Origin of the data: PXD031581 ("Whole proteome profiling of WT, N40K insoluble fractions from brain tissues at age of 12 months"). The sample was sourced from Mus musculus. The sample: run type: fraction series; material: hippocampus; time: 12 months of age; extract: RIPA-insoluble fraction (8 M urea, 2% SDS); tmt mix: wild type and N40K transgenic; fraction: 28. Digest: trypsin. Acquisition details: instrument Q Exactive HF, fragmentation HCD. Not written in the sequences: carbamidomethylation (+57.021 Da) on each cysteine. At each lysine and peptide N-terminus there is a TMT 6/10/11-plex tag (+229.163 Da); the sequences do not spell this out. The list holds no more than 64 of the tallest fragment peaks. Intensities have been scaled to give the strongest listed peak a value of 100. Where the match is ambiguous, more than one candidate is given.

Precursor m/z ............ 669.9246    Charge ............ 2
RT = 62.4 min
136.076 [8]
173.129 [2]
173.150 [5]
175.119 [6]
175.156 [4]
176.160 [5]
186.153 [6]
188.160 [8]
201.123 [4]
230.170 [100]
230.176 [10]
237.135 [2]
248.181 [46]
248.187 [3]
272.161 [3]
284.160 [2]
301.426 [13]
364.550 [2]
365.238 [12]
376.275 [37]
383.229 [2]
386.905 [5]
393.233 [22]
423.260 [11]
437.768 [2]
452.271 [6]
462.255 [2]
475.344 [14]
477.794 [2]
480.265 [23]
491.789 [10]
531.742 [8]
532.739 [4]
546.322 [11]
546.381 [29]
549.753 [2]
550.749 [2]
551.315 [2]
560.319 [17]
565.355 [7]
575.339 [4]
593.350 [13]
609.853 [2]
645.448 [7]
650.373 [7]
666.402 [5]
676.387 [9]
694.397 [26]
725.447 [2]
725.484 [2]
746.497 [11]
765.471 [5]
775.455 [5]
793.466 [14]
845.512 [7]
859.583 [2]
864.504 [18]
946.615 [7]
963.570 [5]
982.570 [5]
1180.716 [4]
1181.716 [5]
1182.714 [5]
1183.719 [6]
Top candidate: YSLTVAVK
Probability correct: 0.99
Modifications: only the fixed ones; Formula: C57[13C]8H109N11[15N]2O16; Theoretical neutral mass: 1337.8324 Da; Matched intensity: 63%; Bond coverage: 7 of 7; Observed mass: 1337.835 Da
Peak assignments:
m/z 230.17: tag ion
m/z 376.28: y1
m/z 546.38: y3
m/z 694.40: b4
m/z 480.27: b2
m/z 393.23: b1
m/z 864.50: b6
m/z 793.47: b5
m/z 475.34: y2
m/z 593.35: b3
m/z 365.24: a1
m/z 746.50: y5
m/z 676.39: b4-H2O
m/z 136.08: imm Y
m/z 565.36: a3
m/z 946.62: y7
m/z 645.45: y4
m/z 452.27: a2
m/z 963.57: b7
m/z 666.40: a4
m/z 765.47: a5
m/z 775.46: b5-H2O
m/z 575.34: b3-H2O
m/z 201.12: internal SL
m/z 272.16: internal TVA
m/z 859.58: y6
m/z 173.13: internal SL-CO
m/z 462.26: b2-H2O